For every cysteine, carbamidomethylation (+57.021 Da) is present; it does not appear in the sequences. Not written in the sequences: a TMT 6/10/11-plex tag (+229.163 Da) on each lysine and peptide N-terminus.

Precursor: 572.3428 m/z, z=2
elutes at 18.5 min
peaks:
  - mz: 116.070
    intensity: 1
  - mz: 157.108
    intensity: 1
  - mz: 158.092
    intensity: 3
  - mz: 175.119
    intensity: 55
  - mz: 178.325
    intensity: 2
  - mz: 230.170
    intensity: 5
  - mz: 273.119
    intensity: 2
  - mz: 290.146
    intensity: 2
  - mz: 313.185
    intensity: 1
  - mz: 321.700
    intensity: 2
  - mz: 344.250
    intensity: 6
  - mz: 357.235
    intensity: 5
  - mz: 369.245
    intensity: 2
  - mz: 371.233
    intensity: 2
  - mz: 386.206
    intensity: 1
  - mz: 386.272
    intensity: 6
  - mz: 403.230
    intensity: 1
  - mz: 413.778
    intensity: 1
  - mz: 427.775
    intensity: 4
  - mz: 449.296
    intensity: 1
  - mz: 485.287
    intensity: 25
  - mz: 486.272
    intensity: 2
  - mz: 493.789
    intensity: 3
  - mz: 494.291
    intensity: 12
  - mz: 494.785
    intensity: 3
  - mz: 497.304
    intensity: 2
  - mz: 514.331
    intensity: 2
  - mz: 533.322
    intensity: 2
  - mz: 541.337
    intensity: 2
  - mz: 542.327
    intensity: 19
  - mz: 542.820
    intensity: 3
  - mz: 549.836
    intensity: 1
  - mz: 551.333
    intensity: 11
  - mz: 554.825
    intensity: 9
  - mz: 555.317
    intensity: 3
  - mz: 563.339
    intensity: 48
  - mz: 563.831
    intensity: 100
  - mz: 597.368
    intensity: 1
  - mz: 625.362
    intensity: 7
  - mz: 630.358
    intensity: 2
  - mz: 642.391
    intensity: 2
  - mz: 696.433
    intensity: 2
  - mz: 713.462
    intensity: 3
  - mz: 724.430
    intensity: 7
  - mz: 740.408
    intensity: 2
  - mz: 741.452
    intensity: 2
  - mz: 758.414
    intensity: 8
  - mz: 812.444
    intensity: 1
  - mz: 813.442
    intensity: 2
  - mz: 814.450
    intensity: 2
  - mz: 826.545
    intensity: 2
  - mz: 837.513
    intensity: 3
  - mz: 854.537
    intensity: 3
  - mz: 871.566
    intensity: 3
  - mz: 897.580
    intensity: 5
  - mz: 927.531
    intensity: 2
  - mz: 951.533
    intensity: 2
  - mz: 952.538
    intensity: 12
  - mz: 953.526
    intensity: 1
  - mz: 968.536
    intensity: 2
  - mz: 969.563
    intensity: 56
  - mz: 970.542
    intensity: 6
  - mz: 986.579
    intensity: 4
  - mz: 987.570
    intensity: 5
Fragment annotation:
mz,ion
157.11,y1-H2O
158.09,y1-NH3
175.12,y1
230.17,cleaved tag
273.12,y2-NH3
290.15,y2
371.23,b4 2+
386.21,y3-NH3
386.27,b1
403.23,y3
427.78,b5 2+
485.29,b6 2+
497.30,b2-NH3
514.33,b2
563.34,precursor-H2O 2+
563.83,precursor-NH3 2+
625.36,b3-NH3
630.36,y5
642.39,b3
713.46,a4
724.43,b4-NH3
740.41,y6-H2O
741.45,b4
758.41,y6
826.55,a5
837.51,b5-NH3
854.54,b5
952.54,b6-NH3
969.56,b6
Candidates:
- RQQVLDR 99%
Mass error: -1.1 ppm
Matched intensity: 74%
Backbone bonds with an ion: 6 of 6
Protein match: Spectrin alpha chain, non-erythrocytic 1 (SPTAN1, Q13813)
Position in protein: 19-25
Protein's organism: Homo sapiens
Neutral mass: 1142.671 Da

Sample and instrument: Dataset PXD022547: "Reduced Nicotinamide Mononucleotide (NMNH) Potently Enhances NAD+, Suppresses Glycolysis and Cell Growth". Sample source (organism): Homo sapiens. The proteins were cleaved with trypsin. Fragmentation by HCD; spectra measured on Orbitrap Fusion Lumos.